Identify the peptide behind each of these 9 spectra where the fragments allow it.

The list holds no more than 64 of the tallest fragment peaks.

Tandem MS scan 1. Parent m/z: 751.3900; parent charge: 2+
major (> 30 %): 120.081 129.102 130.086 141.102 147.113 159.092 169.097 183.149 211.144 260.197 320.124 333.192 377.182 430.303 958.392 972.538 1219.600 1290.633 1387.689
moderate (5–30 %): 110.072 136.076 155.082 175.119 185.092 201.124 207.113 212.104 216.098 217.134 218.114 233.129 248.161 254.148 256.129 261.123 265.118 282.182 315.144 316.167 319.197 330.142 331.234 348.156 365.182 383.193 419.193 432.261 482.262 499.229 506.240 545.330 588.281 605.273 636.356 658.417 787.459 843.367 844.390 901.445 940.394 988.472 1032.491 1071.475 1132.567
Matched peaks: 147.113 = y1 +K | 260.197 = y2 +I | 331.234 = y3 +A | 430.303 = y4 +V | 545.330 = y5 +D | 658.417 = y6 +I | 787.459 = y7 +E | 972.538 = y9 +GQ | 1132.567 = y10 +C(cam) | 1219.600 = y11 +S | 1290.633 = y12 +A | 1387.689 = y13 +P | 211.144 = b2 +LP | 282.182 = b3 +A | 843.367 = b8 | 1071.475 = b10 +ID | 129.102 = y1-H2O | 130.086 = y1-NH3 | 183.149 = a2 | 256.129 = internal-PAS
Proposed peptides: {"LPASC(cam)GQEIDVAIK selected as M+1": "near certain"}
Elemental formula: C64H109N17O22S
Share of listed intensity explained: 41%
Backbone bonds with an ion: 12 of 13

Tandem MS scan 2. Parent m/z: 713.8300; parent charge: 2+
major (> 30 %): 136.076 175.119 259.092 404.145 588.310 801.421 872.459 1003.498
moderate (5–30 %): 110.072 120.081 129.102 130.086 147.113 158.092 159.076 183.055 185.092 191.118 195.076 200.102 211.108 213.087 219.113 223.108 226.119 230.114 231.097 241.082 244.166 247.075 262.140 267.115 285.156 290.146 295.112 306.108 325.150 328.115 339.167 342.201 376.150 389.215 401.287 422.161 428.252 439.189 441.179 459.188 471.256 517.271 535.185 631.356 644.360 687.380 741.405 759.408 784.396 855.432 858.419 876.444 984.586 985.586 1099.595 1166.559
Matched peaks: 175.119 = y1 +R | 290.146 = y2 +D | 389.215 = y3 +V | 517.271 = y4 +Q | 588.310 = y5 +A | 687.380 = y6 +V | 801.421 = y7 +N | 872.459 = y8 +A | 1003.498 = y9 +M | 1166.559 = y10 +Y | 259.092 = b2 +EE | 422.161 = b3 +Y | 158.092 = y1-NH3 | 784.396 = y7-NH3 | 855.432 = y8-NH3 | 241.082 = b2-H2O | 404.145 = b3-H2O | 535.185 = b4-H2O | 231.097 = a2 | 200.102 = internal-AQ | 267.115 = internal-YM-CO | 285.156 = internal-ANV | 295.112 = internal-YM | 136.076 = immonium Y
Proposed peptides: {"EEYMANVAQVDR selected as M+2": "near certain"}
Elemental formula: C59H93N17O22S
Share of listed intensity explained: 67%
Backbone bonds with an ion: 10 of 11

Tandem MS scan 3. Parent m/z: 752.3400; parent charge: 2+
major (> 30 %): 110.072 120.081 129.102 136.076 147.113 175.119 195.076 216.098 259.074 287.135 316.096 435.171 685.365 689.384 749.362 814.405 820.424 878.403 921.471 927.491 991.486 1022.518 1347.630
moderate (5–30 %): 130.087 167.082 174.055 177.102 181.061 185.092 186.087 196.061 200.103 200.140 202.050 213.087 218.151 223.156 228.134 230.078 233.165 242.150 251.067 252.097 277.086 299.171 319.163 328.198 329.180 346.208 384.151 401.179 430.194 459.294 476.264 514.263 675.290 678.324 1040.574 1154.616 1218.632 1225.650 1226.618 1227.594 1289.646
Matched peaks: 147.113 = y1 +K | 218.151 = y2 +A | 346.208 = y3 +Q | 459.294 = y4 +I | 689.384 = y6 +TE | 820.424 = y7 +M | 921.471 = y8 +T | 1022.518 = y9 +T | 1226.618 = y11 +GF | 277.086 = b2 +EM(ox) | 129.102 = y1-H2O | 130.087 = y1-NH3 | 200.140 = y2-H2O | 328.198 = y3-H2O | 329.180 = y3-NH3 | 678.324 = y12-H2O++ | 213.087 = b2-CH4SO | 259.074 = b2-H2O | 316.096 = b3-H2O | 120.081 = immonium F
Proposed peptides: {"EM(ox)GFTTMTEIQAK selected as M+1": "very likely"}
Elemental formula: C63H103N15O23S2
Share of listed intensity explained: 37%
Backbone bonds with an ion: 9 of 12

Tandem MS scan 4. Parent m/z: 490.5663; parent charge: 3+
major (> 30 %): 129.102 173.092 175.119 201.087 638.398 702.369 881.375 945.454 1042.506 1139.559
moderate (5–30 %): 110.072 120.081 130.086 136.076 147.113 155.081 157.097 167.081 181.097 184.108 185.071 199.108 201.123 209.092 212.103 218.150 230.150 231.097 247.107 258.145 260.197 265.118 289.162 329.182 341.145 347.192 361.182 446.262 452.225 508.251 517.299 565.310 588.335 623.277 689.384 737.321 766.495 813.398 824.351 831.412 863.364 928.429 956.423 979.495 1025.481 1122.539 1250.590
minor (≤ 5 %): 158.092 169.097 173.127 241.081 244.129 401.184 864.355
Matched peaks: 175.119 = y1 +R | 289.162 = y2 +N | 452.225 = y3 +Y | 565.310 = y4 +L | 702.369 = y5 +H | 831.412 = y6 +E | 945.454 = y7 +N | 1042.506 = y8 +P | 1139.559 = y9 +P | 201.087 = b2 +AE | 158.092 = y1-NH3 | 813.398 = y6-H2O | 928.429 = y7-NH3 | 1025.481 = y8-NH3 | 1122.539 = y9-NH3 | 1250.590 = y10-H2O | 173.092 = a2 | 184.108 = internal-PN-CO | 212.103 = internal-PN | 341.145 = internal-PNE | 110.072 = immonium H | 136.076 = immonium Y
Proposed peptides: {"AEEPPNEHLYNR selected as M+1": "near certain"}
Elemental formula: C63H93N19O22
Share of listed intensity explained: 53%
Backbone bonds with an ion: 10 of 11

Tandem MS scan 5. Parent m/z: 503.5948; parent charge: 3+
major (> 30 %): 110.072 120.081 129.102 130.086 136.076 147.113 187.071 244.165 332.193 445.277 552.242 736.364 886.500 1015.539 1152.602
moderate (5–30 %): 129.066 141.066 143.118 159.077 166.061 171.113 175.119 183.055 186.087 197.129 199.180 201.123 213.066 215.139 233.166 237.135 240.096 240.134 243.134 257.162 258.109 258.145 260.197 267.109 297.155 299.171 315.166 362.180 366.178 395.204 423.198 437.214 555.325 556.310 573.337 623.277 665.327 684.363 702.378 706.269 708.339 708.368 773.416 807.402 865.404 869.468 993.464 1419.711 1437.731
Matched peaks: 147.113 = y1 +K | 332.193 = y3 +GQ | 445.277 = y4 +I | 573.337 = y5 +Q | 702.378 = y6 +E | 773.416 = y7 +A | 886.500 = y8 +L | 1015.539 = y9 +E | 1152.602 = y10 +H | 1437.731 = y13 +N(deam)AV | 187.071 = b2 +AN(deam) | 258.109 = b3 +A | 623.277 = b6 +VHE | 736.364 = b7 +L | 807.402 = b8 +A | 129.102 = y1-H2O | 130.086 = y1-NH3 | 257.162 = y2-H2O | 258.145 = y2-NH3 | 315.166 = y3-NH3 | 556.310 = y5-NH3 | 684.363 = y6-H2O | 869.468 = y8-NH3 | 1419.711 = y13-H2O | 240.096 = b3-H2O | 159.077 = a2 | 708.368 = a7 | 143.118 = internal-AV-CO | 171.113 = internal-AV | 186.087 = internal-GQ | 215.139 = internal-EL-CO | 237.135 = internal-VH | 243.134 = internal-EL | 267.109 = internal-HE | 299.171 = internal-QIG | 366.178 = internal-VHE | 423.198 = internal-N(deam)AVH | 437.214 = internal-AVHE | 110.072 = immonium H
Proposed peptides: {"AN(deam)AVHELAEQIGQK": "near certain"}
Elemental formula: C64H105N19O23
Error: -0.3 ppm
Share of listed intensity explained: 71%
Backbone bonds with an ion: 12 of 13

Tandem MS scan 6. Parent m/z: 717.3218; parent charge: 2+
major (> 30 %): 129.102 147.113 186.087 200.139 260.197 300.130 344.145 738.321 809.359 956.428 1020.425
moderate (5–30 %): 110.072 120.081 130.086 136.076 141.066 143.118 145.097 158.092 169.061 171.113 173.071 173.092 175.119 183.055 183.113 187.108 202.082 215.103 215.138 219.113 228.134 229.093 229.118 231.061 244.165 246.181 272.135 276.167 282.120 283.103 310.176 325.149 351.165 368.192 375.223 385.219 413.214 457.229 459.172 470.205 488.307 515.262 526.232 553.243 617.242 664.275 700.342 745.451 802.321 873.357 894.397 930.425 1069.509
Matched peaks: 147.113 = y1 +K | 310.176 = y2 +Y | 470.205 = y3 +C(cam) | 617.242 = y4 +M(ox) | 802.321 = y6 +GQ | 873.357 = y7 +A | 1020.425 = y8 +F | 186.087 = b2 +AN | 300.130 = b3 +N | 413.214 = b4 +I | 129.102 = y1-H2O | 130.086 = y1-NH3 | 553.243 = y4-CH4SO | 738.321 = y6-CH4SO | 809.359 = y7-CH4SO | 956.428 = y8-CH4SO | 1069.509 = y9-CH4SO | 169.061 = b2-NH3 | 282.120 = b3-H2O | 283.103 = b3-NH3 | 158.092 = a2 | 272.135 = a3 | 385.219 = a4 | 200.139 = internal-NI-CO | 219.113 = internal-FA | 228.134 = internal-NI | 229.093 = internal-NN | 120.081 = immonium F | 136.076 = immonium Y
Proposed peptides: {"ANNIFAGQM(ox)C(cam)YK selected as M+1": "near certain"}
Elemental formula: C61H93N17O19S2
Share of listed intensity explained: 66%
Backbone bonds with an ion: 9 of 11

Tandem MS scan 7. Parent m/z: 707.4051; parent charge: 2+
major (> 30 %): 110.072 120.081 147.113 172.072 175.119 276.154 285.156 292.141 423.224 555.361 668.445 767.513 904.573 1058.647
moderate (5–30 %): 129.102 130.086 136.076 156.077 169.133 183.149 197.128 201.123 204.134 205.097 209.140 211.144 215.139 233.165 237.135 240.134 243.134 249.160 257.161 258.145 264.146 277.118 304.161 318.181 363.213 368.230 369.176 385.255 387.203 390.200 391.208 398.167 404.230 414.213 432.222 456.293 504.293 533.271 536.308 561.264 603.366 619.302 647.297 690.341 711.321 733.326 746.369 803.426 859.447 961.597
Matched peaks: 175.119 = y1 +R | 385.255 = y3 +PI | 456.293 = y4 +A | 555.361 = y5 +V | 668.445 = y6 +L | 767.513 = y7 +V | 904.573 = y8 +H | 961.597 = y9 +G | 1058.647 = y10 +P | 647.297 = b6 | 746.369 = b7 +V | 859.447 = b8 +L | 368.230 = y3-NH3 | 619.302 = a6 | 292.141 = internal-PGH | 391.208 = internal-PGHV | 504.293 = internal-PGHVL | 110.072 = immonium H
Proposed peptides: {"C(pyrocam)VLPGHVLVAPIR": "long shot", "C(pyrocam)VIPGHVLVAPIR": "long shot"}

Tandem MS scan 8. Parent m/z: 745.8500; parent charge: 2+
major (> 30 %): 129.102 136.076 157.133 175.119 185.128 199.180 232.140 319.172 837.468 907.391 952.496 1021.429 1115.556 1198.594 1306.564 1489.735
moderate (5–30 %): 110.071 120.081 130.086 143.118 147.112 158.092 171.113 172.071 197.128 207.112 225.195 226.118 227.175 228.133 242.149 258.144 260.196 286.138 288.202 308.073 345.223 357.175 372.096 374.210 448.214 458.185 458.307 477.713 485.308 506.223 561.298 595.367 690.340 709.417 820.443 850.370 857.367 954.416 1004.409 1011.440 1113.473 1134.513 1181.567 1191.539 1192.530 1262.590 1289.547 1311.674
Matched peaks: 175.119 = y1 +R | 319.172 = y3 +GS | 448.214 = y4 +E | 561.298 = y5 +L | 690.340 = y6 +E | 850.370 = y7 +C(cam) | 907.391 = y8 +G | 1021.429 = y9 +N | 1134.513 = y10 +L | 1191.539 = y11 +G | 1306.564 = y12 +N(deam) | 185.128 = b2 +AI | 357.175 = b4 +N(deam)G | 158.092 = y1-NH3 | 1004.409 = y9-NH3 | 1289.547 = y12-NH3 | 157.133 = a2 | 286.138 = internal-IN(deam)G
Proposed peptides: {"AIN(deam)GLNGC(cam)ELEGSR": "very likely"}
Elemental formula: C59H99N19O24S
Error: +1.6 ppm
Share of listed intensity explained: 38%
Backbone bonds with an ion: 11 of 13

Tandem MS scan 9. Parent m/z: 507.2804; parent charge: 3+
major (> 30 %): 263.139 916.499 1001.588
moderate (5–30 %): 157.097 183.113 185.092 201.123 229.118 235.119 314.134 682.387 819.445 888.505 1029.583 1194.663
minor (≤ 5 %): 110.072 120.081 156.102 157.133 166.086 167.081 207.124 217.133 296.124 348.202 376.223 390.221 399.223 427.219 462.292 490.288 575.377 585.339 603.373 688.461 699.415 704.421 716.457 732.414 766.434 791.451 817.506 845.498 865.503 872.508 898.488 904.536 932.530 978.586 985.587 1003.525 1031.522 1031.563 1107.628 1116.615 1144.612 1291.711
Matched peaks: 166.086 = y1 +F | 263.139 = y2 +P | 376.223 = y3 +I | 766.434 = y6 +RPH | 865.503 = y7 +V | 978.586 = y8 +I | 1107.628 = y9 +E | 1194.663 = y10 +S | 1291.711 = y11 +P | 229.118 = b2 +LD | 1144.612 = b10 | 201.123 = a2 | 1116.615 = a10 | 157.097 = internal-PS-CO | 167.081 = internal-PS-H2O | 185.092 = internal-PS | 207.124 = internal-PH-CO | 235.119 = internal-PH | 296.124 = internal-PSE-H2O | 314.134 = internal-PSE | 348.202 = internal-PHI | 427.219 = internal-PSEI | 490.288 = internal-VRPH | 682.387 = internal-PSEIVR | 110.072 = immonium H | 120.081 = immonium F
Proposed peptides: {"LDPSEIVRPHIPF": "near certain"}
Elemental formula: C71H110N18O19
Error: -0.1 ppm
Share of listed intensity explained: 51%
Backbone bonds with an ion: 9 of 12

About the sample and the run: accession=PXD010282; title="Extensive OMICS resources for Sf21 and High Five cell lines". Organisms in this study: Spodoptera frugiperda and Trichoplusia ni. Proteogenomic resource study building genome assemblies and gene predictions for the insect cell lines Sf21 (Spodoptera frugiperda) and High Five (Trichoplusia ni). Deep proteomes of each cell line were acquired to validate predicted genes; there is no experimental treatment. The protein sample was treated with trypsin for digestion. Charge deconvolution was applied to those fragments whose charge was readable.